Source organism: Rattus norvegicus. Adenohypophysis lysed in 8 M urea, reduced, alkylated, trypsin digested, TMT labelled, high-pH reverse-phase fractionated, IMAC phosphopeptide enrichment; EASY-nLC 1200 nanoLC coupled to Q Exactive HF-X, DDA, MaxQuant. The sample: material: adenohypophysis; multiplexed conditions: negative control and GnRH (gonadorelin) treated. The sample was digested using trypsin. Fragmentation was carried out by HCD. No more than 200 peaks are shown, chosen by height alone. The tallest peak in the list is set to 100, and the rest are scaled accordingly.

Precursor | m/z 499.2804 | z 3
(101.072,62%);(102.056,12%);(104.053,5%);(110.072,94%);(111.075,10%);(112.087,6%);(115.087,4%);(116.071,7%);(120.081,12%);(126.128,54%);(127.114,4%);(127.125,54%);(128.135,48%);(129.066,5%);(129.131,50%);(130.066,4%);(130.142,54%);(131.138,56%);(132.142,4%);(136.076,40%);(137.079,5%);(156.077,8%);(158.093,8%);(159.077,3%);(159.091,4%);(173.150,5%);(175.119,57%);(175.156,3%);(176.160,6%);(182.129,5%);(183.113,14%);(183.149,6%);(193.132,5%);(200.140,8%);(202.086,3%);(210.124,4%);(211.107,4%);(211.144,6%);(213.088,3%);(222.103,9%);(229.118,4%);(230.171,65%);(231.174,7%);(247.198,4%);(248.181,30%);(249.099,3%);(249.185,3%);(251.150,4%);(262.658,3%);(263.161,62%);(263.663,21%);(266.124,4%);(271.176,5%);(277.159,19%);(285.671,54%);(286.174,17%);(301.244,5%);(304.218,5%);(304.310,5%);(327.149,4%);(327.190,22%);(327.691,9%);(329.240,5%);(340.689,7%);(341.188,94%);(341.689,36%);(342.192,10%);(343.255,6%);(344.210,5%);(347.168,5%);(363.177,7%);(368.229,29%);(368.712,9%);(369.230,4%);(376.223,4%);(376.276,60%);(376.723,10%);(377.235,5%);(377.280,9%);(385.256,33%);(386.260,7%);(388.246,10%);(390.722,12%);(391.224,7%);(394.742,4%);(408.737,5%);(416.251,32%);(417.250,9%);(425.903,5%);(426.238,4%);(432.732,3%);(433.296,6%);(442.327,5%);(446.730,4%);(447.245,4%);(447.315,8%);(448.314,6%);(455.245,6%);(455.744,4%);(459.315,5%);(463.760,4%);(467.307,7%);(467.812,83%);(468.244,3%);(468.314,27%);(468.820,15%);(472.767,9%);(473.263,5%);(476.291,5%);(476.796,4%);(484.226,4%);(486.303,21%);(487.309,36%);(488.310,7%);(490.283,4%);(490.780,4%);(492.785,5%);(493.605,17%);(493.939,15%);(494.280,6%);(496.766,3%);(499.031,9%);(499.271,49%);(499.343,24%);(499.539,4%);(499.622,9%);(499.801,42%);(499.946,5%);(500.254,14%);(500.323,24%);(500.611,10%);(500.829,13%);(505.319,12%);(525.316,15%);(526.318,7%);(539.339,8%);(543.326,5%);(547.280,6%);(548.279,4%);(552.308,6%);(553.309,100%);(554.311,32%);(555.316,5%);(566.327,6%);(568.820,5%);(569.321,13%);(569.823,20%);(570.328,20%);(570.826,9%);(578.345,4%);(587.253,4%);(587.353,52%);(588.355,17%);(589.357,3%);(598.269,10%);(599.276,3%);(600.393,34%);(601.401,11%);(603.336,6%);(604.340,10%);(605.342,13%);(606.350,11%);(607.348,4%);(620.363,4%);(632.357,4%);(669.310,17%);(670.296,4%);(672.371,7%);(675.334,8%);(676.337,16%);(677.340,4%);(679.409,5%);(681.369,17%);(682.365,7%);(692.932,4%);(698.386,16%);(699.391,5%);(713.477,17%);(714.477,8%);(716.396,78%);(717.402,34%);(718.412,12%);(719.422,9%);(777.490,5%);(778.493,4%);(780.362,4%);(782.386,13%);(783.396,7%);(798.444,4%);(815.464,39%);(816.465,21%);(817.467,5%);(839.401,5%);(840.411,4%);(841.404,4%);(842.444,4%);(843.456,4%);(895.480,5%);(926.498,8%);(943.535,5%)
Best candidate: (+229.16)-WHQVETTPLR
Certainty: 99%
Not ruled out: -
Formula: C65[13C]4H107N18[15N]O18
Bonds covered: 8 of 9
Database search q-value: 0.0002
Protein: Myosin phosphatase Rho-interacting protein (Mprip, Q9ERE6)
Protein's organism: Rattus norvegicus
Residues the ladder does not order: P8-L9
Annotated peaks:
101.072: immonium Q
102.056: immonium E
110.072: immonium H
111.075: immonium H isotope
112.087: immonium R-NH3
126.128: reporter ion
127.125: reporter ion
128.135: reporter ion
129.131: reporter ion
130.142: reporter ion
131.138: reporter ion
132.142: reporter ion isotope
158.093: y1-NH3
159.091: immonium W
175.119: y1
183.149: int PL-CO
193.132: y3++
211.107: int VE-H2O
211.144: int PL
229.118: int VE
230.171: cleaved tag
231.174: cleaved tag isotope
266.124: int HQ
271.176: y2-NH3
277.159: b2++
341.188: b3++
341.689: b3++ isotope
342.192: b3++ 2nd isotope
368.229: y3-NH3
369.230: y3-NH3 isotope
385.256: y3
386.260: y3 isotope
390.722: b4++
391.224: b4++ isotope
416.251: b1
446.730: b5-NH3++
455.245: b5++
455.744: b5++ isotope
486.303: y4
493.605: precursor-NH3+++
493.939: precursor-NH3+++ isotope
496.766: b6-H2O++
525.316: a2
526.318: a2 isotope
553.309: b2
554.311: b2 isotope
555.316: b2 2nd isotope
570.328: y5-NH3
587.353: y5
588.355: y5 isotope
589.357: y5 2nd isotope
681.369: b3
698.386: y6-H2O
699.391: y6-H2O isotope
716.396: y6
717.402: y6 isotope
718.412: y6 2nd isotope
798.444: y7-NH3
815.464: y7
816.465: y7 isotope
817.467: y7 2nd isotope
926.498: y8-NH3
Looks chimeric with: (+229.16)-GTVIIIANHGDR (3+, m/z 498.96): y3 347.168, y4 484.226, b3 487.309, y5 598.269, b4 600.393, y6 669.310, b5 713.477, y8 895.480